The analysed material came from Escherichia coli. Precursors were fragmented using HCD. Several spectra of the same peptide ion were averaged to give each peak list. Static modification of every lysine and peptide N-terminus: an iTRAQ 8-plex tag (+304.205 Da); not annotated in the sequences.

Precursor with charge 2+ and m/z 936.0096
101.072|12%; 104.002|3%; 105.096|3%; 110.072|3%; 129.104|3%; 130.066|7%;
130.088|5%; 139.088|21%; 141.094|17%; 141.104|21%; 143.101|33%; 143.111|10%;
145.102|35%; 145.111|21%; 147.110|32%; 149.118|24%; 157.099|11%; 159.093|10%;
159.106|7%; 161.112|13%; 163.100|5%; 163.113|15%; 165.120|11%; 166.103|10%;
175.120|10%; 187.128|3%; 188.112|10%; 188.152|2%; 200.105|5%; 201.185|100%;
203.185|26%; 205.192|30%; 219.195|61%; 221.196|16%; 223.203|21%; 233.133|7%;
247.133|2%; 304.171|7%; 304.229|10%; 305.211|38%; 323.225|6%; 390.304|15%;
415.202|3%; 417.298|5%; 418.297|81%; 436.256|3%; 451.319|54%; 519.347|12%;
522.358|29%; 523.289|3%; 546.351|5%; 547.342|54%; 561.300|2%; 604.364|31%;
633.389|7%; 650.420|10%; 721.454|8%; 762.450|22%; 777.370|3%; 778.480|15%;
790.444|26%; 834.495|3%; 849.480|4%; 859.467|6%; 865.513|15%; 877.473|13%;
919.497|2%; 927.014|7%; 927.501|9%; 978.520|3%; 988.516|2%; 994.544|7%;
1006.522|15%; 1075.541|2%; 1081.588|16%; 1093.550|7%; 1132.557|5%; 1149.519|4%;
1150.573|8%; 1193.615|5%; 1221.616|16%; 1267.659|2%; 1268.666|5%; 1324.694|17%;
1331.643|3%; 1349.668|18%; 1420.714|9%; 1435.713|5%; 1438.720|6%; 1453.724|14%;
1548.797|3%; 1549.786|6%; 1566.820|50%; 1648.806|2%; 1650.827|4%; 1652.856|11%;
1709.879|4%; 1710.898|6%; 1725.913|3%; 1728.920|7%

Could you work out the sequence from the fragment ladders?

The precursor at m/z 936.0096 with charge 2+ has a neutral mass of 1870.005 Da.

Starting from water plus a proton (19.018), the y series reads from the C-terminus:
y1 451.319: +432.301 = K(+304.21)
y2 522.358: +71.039 = A
y3 650.420: +128.062 = Q
y4 721.454: +71.034 = A
y5 778.480: +57.026 = G
y6 865.513: +87.033 = S
y7 994.544: +129.031 = E
y8 1081.588: +87.044 = S
y9 1267.659: +186.071 = W
y10 1324.694: +57.035 = G
y11 1453.724: +129.030 = E
End of the y ladder to MH+: 417.29 = L/I with the terminal +304.21

The b series goes from the N-terminus, and its starting value is a proton (1.007):
b1 418.297: +417.290 = L/I with the terminal +304.21
b2 547.342: +129.045 = E
b3 604.364: +57.022 = G
b4 790.444: +186.080 = W
b5 877.473: +87.029 = S
b6 1006.522: +129.049 = E
b7 1093.550: +87.028 = S
b8 1150.573: +57.023 = G
b9 1221.616: +71.043 = A
b10 1349.668: +128.052 = Q
b11 1420.714: +71.046 = A
Last b -> MH+ - H2O (whole peptide): 432.29 = K(+304.21)

The peptide matched here is LEGWSESGAQAK; its mass is calculated as 1870.005 Da. The ladders do not distinguish L from I.

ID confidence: very high
Explained peaks: immonium Q = 101.072; immonium W = 159.093; whole tag = 305.211; a1 = 390.304; b1 = 418.297; y1 = 451.319; a2 = 519.347; y2 = 522.358; b2 = 547.342; b3 = 604.364; y3-NH3 = 633.389; y3 = 650.420; y4 = 721.454; a4 = 762.450; y5 = 778.480; b4 = 790.444; a5 = 849.480; b5-H2O = 859.467; y6 = 865.513; b5 = 877.473; precursor-H2O++ = 927.014; precursor-NH3++ = 927.501; a6 = 978.520; b6-H2O = 988.516; y7 = 994.544; b6 = 1006.522; b7-H2O = 1075.541; y8 = 1081.588; b7 = 1093.550; b8-H2O = 1132.557; b8 = 1150.573; a9 = 1193.615; b9 = 1221.616; y9 = 1267.659; y10 = 1324.694; b10-H2O = 1331.643; b10 = 1349.668; b11 = 1420.714; y11-H2O = 1435.713; y11 = 1453.724